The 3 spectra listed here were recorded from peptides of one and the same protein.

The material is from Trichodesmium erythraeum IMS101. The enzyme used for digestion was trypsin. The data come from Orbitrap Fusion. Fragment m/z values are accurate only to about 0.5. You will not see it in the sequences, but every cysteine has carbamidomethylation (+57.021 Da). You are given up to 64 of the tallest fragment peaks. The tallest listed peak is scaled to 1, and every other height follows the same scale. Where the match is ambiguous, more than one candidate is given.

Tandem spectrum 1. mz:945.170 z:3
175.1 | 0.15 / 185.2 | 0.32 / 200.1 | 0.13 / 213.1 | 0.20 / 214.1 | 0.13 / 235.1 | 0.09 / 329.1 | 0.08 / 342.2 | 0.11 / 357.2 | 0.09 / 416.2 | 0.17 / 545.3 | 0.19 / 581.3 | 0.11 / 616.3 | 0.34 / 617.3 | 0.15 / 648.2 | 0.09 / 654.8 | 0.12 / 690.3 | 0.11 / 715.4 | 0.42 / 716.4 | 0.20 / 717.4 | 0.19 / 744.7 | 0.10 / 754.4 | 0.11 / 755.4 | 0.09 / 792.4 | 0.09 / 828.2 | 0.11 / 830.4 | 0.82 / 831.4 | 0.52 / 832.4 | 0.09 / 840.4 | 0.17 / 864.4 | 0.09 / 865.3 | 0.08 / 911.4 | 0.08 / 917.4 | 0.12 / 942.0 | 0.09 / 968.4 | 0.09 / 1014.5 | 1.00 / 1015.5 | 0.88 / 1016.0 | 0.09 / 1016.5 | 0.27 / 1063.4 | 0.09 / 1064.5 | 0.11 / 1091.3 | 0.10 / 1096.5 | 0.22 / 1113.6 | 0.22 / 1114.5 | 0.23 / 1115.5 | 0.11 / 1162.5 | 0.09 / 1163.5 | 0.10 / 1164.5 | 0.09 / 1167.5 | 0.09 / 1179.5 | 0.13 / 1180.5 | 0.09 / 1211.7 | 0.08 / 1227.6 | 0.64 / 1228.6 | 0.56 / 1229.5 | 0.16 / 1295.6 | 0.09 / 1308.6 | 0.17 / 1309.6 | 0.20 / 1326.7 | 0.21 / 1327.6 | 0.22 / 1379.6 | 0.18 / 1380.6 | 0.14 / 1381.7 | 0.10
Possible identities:
1. IVMTPHLGASTAEAQVNVAIDVAEQIR [0.99]
Interpreted peaks: 175.1: y1; 185.2: a2; 213.1: b2; 416.2: y3; 545.3: y4; 616.3: y5; 617.3: y5 M+1; 654.8: b13++; 690.3: b14++; 715.4: y6; 716.4: y6 M+1; 754.4: b15++ or y14-H2O++; 792.4: b7; 828.2: y15++; 830.4: y7; 831.4: y7 M+1; 1014.5: y9; 1113.6: y10; 1179.5: b12; 1180.5: b12 M+1; 1227.6: y11; 1228.6: y11 M+1; 1308.6: b13; 1326.7: y12; 1379.6: b14; 1380.6: b14 M+1

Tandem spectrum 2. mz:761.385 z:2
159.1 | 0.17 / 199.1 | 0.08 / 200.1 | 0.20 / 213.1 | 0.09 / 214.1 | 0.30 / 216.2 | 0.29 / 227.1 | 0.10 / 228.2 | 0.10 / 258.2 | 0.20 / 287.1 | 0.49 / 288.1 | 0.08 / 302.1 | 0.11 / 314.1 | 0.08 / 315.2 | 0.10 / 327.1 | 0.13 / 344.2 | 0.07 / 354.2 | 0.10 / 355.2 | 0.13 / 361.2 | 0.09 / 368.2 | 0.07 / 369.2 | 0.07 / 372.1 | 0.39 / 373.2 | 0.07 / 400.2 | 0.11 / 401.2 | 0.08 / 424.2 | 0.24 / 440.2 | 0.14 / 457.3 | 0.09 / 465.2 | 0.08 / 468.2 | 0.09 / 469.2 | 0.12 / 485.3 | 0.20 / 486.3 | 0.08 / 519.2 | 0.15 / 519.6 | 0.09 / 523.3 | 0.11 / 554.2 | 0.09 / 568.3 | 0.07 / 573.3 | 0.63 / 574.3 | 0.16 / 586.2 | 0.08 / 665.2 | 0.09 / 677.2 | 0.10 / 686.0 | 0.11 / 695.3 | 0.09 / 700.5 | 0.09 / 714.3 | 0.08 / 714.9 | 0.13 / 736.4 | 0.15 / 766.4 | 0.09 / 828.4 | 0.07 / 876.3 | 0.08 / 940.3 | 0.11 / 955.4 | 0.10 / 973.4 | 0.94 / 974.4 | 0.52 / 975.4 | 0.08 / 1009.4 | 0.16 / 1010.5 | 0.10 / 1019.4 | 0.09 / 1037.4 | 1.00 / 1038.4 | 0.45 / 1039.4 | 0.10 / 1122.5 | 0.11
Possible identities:
1. SAVNIPGM[Oxidation]YPDTLK [0.99]
Interpreted peaks: 159.1: b2; 258.2: b3; 354.2: b4-H2O; 355.2: b4-NH3; 361.2: y3; 372.1: b4; 373.2: b4 M+1; 457.3: a5; 468.2: b5-NH3; 485.3: b5; 486.3: b5 M+1; 519.2: y9++; 573.3: y5; 574.3: y5 M+1; 736.4: y6; 940.3: y8; 1019.4: y9-H2O; 1037.4: y9; 1038.4: y9 M+1

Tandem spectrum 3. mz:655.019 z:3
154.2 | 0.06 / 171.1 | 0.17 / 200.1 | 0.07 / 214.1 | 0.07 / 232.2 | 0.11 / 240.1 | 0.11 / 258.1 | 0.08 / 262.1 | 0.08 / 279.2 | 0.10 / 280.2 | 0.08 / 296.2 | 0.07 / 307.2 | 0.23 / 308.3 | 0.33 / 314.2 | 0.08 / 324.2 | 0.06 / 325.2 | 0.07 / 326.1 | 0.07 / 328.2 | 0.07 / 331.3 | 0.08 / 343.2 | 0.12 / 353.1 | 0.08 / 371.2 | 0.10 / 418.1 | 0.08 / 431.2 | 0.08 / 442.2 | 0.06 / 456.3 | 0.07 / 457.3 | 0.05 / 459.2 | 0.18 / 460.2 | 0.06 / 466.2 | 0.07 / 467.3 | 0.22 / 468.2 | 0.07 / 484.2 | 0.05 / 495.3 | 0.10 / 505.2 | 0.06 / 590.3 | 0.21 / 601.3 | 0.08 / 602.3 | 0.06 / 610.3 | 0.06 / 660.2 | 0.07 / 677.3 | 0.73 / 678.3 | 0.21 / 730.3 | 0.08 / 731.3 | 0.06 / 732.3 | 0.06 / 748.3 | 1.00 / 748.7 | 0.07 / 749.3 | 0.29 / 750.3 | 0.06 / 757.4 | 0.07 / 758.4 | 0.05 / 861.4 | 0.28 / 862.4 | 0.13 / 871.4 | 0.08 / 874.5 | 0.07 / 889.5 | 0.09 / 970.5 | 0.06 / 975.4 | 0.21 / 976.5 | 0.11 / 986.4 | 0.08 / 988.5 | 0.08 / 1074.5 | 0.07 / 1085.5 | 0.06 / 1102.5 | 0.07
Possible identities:
1. IGSLLGSFNVNIASMQVGR [0.99]
Interpreted peaks: 171.1: b2; 214.1: y2-H2O; 232.2: y2; 240.1: b3-H2O; 258.1: b3; 314.2: y3-NH3; 331.3: y3; 343.2: a4; 353.1: b4-H2O; 371.2: b4; 431.2: y8++; 442.2: y4-NH3; 456.3: a5; 459.2: y4; 460.2: y4 M+1; 466.2: b5-H2O; 467.3: b5-NH3; 468.2: b5-NH3 M+1; 484.2: b5; 590.3: y5; 610.3: b7-H2O; 660.2: y6-NH3; 677.3: y6; 678.3: y6 M+1; 730.3: y7-H2O; 748.3: y7; 757.4: b8-H2O; 861.4: y8; 862.4: y8 M+1; 871.4: b9-H2O; 889.5: b9; 970.5: b10-H2O; 975.4: y9; 976.5: y9 M+1; 988.5: b10; 1074.5: y10; 1102.5: b11

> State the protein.
D-3-phosphoglycerate dehydrogenase (Tery_4196, Q10X24).

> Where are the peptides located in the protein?
IVMTPHLGASTAEAQVNVAIDVAEQIR (274-300), SAVNIPGMYPDTLK (310-323), IGSLLGSFNVNIASMQVGR (470-488).

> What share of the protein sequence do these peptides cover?
The protein has 527 residues and they cover 60 of them (11%).